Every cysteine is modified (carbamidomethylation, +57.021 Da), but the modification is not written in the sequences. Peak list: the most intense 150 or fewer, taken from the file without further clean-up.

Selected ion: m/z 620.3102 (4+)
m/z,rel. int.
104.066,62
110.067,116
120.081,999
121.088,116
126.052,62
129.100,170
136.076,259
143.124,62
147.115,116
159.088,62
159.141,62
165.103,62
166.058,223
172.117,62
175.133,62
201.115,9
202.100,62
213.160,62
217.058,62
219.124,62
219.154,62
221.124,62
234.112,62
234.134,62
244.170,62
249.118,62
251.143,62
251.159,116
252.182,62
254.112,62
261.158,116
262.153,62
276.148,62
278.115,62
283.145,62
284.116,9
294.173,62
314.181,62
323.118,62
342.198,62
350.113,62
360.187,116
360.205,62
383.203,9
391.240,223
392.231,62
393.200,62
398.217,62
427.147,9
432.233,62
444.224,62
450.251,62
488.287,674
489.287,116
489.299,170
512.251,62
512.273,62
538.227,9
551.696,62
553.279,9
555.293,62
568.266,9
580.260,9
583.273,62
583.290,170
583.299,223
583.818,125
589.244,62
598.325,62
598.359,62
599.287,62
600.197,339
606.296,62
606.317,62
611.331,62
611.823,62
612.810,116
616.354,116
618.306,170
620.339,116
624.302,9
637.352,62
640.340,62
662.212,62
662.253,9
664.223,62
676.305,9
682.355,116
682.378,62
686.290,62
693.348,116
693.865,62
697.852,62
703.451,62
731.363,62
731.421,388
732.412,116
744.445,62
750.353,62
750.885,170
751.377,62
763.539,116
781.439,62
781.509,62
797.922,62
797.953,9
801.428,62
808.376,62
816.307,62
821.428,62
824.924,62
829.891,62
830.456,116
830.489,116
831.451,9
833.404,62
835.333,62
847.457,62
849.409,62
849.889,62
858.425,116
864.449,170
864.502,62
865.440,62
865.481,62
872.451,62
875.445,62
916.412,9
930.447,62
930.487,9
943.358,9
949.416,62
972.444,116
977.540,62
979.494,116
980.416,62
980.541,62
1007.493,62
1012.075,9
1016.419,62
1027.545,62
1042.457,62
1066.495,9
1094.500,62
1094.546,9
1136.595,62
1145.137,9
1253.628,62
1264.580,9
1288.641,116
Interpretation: LHFNAVVTKQDMDDTFQPPFK
Match confidence: 99%
Modifications: none
Calculated mass: 2477.2049 Da
Error: +2.7 ppm
Matched intensity: 32%
Measured neutral mass: 2477.212 Da
Marked peaks:
y1+: 147.12
y2+: 294.17
y3+: 391.24
y4+: 488.29
y5+: 616.35
y7+: 864.45
y8+: 979.49
y9+: 1094.50
y14++: 849.41
b2+: 251.14
b3+: 398.22
b4+: 512.25
b5+: 583.30
b6+: 682.38
b7+: 781.44
b11+: 1253.63
b13++: 750.35
b15++: 858.43
y1-H2O+: 129.10
y7-NH3+: 847.46
b5-H2O++: 283.15
b8-NH3+: 865.44
b11-H2O++: 618.31
b15-NH3++: 849.89
immonium F: 120.08
y4+ M+1: 489.29

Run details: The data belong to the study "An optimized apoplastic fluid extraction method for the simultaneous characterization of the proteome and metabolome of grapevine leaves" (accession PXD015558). The sample was prepared from Vitis vinifera. Recorded for this sample: material: leaf apoplastic fluid; extract: apoplastic proteins, methanol/ammonium acetate precipitated, in-gel trypsin digest. Digest: trypsin. Data were collected on TripleTOF 6600.